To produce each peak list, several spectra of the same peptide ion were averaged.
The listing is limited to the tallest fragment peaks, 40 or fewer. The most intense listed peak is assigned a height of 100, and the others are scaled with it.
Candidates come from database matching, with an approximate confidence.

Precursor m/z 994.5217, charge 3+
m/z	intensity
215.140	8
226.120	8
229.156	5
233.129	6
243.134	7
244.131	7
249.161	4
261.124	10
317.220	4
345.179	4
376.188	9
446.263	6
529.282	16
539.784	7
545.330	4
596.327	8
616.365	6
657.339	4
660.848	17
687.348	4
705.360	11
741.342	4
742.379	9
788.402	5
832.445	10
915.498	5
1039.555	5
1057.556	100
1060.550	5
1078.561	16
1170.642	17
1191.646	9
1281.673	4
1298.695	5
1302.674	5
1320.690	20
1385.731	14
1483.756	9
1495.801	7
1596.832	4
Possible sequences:
1. ELPDHLPLYLEYLSQLPQSEAVEGLK (almost certain, 99%)
Mods: none; Elemental formula: C137H213N31O43; Share of listed intensity explained: 84%; Backbone bonds with an ion: 16 of 25; Order not shown by the fragments: E1-L2, P3-L6, P7-L8, P17-Q18, S19-E20, G24-K26
Identified fragments: {"215.14": "a2", "226.12": "internal-PQ", "243.13": "b2", "317.22": "y3", "446.26": "y4", "529.28": "y10 2+", "539.78": "b9 2+", "545.33": "y5", "596.33": "b10 2+", "616.37": "y6", "660.85": "b11 2+", "687.35": "b6-H2O", "705.36": "b6", "742.38": "b12 2+", "832.45": "y8", "915.50": "b8", "1039.56": "y10-H2O", "1057.56": "y10", "1060.55": "b9-H2O", "1078.56": "b9", "1170.64": "y11", "1191.65": "b10", "1281.67": "y12-NH3", "1298.70": "y12", "1302.67": "b11-H2O", "1320.69": "b11", "1385.73": "y13", "1483.76": "b12", "1596.83": "b13"}

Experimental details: Species of origin: Escherichia coli. Spectra were acquired by HCD fragmentation.